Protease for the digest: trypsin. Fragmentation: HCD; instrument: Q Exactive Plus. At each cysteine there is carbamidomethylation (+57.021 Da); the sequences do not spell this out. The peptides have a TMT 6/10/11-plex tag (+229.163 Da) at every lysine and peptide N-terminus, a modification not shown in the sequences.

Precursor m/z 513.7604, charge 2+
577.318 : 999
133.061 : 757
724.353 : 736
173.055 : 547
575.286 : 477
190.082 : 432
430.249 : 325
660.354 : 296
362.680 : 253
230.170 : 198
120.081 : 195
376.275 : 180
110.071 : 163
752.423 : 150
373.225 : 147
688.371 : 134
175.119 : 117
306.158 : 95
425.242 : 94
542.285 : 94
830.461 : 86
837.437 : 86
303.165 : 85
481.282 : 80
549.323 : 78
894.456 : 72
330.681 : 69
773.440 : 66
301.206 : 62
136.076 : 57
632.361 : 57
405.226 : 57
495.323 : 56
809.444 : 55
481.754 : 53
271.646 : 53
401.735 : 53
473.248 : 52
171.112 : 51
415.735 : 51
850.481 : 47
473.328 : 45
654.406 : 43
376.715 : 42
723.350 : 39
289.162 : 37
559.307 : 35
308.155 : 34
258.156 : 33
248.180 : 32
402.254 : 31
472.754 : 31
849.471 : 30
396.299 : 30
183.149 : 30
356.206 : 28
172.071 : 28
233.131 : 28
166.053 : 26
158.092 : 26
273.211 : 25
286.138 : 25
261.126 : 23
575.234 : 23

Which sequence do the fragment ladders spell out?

The precursor is at m/z 513.7604, its charge is 2+, and its neutral mass is 1025.506 Da.

y ladder, read from the C-terminal end, beginning with water plus a proton (19.018):
y1 133.061: +114.043 = N
y2 190.082: +57.021 = G
y3 303.165: +113.083 = L/I
Spacing between the final y ion and MH+: 723.35 = residues not identified by this step

Reading from the N-terminal end, the b series starts at a proton (1.007):
b1 301.206: +300.199 = A with the terminal +229.16
b2 430.249: +129.043 = E
b3 577.318: +147.069 = F
b4 724.353: +147.035 = M(+15.99)
b5 837.437: +113.084 = L/I
b6 894.456: +57.019 = G
Gap from the last b ion to MH+ - H2O: 114.05 = N

The peptide in the match is AEFM(+15.99)LGN, at 1025.505 Da by calculation. Telling L from I takes more than these masses.

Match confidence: confident
Ion assignments:
mz,ion
120.08,immonium F
133.06,y1+
171.11,internal LG
172.07,y2-H2O+
173.06,y2-NH3+
190.08,y2+
230.17,whole tag
233.13,internal M(+15.99)L-CO
261.13,internal M(+15.99)L
273.21,a1+
286.14,y3-NH3+
301.21,b1+
303.17,y3+
402.25,a2+
430.25,b2+
549.32,a3+
559.31,b3-H2O+
577.32,b3+
660.35,b4-CH4SO+
724.35,b4+
773.44,b5-CH4SO+
809.44,a5+
830.46,b6-CH4SO+
837.44,b5+
894.46,b6+